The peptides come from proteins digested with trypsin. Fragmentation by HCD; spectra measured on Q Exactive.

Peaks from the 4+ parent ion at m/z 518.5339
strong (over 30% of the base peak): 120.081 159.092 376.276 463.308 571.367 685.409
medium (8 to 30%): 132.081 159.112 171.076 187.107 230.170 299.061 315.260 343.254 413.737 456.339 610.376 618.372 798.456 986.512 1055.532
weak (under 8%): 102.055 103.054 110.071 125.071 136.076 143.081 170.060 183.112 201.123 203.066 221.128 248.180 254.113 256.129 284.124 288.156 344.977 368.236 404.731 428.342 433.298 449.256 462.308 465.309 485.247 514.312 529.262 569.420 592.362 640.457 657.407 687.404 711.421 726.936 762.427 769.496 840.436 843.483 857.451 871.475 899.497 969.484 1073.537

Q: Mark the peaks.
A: 376.28 -> y1 +K[TMT6plex] | 463.31 -> y2 +S | 610.38 -> y3 +F | 711.42 -> y4 +T | 798.46 -> y5 +S | 899.50 -> y6 +T | 343.25 -> b1 +[TMT6plex]-L | 456.34 -> b2 +L | 571.37 -> b3 +D | 685.41 -> b4 +N | 986.51 -> b6 +WD | 1073.54 -> b7 +S | 592.36 -> y3-H2O | 969.48 -> b6-NH3 | 1055.53 -> b7-H2O | 315.26 -> a1 | 428.34 -> a2 | 159.11 -> int(SV-CO) | 183.11 -> int(VT-H2O) | 187.11 -> int(SV) | 201.12 -> int(VT) | 203.07 -> int(DS) | 288.16 -> int(SVT) | 120.08 -> imm F | 159.09 -> imm W | 230.17 -> cleaved tag

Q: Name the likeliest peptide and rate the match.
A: {"[TMT6plex]-LLDNWDSVTSTFSK[TMT6plex]": 0.99}

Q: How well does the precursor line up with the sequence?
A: The theoretical m/z is 518.5333, which gives an error of +1.2 ppm.